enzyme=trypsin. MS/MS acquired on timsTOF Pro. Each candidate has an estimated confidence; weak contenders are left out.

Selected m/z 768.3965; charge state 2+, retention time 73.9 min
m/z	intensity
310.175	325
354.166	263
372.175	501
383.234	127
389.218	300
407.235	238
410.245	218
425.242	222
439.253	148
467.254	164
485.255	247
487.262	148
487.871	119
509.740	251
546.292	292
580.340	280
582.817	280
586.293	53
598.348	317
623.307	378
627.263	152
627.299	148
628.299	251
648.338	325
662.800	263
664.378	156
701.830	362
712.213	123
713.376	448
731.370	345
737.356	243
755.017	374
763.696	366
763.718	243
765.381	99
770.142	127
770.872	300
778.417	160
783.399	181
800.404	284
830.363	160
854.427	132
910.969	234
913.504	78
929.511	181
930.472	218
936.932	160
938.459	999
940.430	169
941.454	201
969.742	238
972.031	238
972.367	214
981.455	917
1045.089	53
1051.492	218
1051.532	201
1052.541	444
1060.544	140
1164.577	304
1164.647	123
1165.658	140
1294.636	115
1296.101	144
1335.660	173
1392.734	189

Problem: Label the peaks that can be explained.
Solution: 310.175 -> y2 +YK; 407.235 -> y3 +P; 623.307 -> y5 +SE; 938.459 -> y8 +DSL; 1051.532 -> y9 +L; 582.817 -> y10(2+) +I; 372.175 -> b3 +EIE; 485.255 -> b4 +I; 598.348 -> b5 +L; 713.376 -> b6 +D; 800.404 -> b7 +S; 913.504 -> b8 +L; 389.218 -> y3-H2O; 354.166 -> b3-H2O; 467.254 -> b4-H2O; 580.340 -> b5-H2O

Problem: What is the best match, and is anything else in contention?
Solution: EIEILDSLSEPYK - 99%